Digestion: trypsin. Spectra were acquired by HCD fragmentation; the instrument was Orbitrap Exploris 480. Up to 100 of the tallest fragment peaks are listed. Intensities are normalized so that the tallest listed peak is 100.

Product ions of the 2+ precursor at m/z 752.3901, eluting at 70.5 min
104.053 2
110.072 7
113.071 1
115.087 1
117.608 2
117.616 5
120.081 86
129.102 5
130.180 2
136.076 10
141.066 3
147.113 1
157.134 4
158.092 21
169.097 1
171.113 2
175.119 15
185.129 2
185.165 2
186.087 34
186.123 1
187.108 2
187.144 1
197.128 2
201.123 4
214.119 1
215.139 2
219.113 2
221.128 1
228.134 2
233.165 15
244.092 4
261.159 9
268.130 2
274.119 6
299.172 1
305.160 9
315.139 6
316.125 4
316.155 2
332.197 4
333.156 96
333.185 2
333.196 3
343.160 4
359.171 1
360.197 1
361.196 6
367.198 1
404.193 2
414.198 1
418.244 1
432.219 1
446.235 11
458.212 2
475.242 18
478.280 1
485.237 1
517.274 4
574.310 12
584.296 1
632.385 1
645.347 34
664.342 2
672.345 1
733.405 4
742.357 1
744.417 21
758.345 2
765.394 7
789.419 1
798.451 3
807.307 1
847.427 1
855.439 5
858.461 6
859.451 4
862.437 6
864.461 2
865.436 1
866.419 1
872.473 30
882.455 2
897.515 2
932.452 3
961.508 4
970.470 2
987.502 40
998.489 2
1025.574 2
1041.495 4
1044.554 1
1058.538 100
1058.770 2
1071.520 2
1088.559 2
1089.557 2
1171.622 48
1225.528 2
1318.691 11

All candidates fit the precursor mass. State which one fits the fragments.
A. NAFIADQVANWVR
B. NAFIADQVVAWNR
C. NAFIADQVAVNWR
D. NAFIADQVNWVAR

Option: C; peptide: NAFIADQVAVNWR.

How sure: 99%
Identified fragments: y9 (1058.538); b3 (333.156); imm F (120.081); y10 (1171.622); y8 (987.502); b2 (186.087); y5 (645.347); y7 (872.473); a2 (158.092); y6 (744.417); y3 (475.242); internal-FI-28 (233.165); y1 (175.119); y4 (574.310); y11 (1318.691); b4 (446.235); internal-FI (261.159); a3 (305.160); y2 (361.196); y7-17 (855.439); b5 (517.274); internal-AFI (332.197); internal-DQ (244.092); internal-IA-28 (157.134); internal-DQV (343.160); y3-17 (458.212); internal-VA (171.113); internal-AF (219.113); internal-QV (228.134); internal-IA (185.129); y8-17 (970.470); internal-VN (214.119); internal-QVA (299.172); internal-ADQV (414.198); internal-VN-28 (186.123); a4 (418.244); b7-18 (742.357)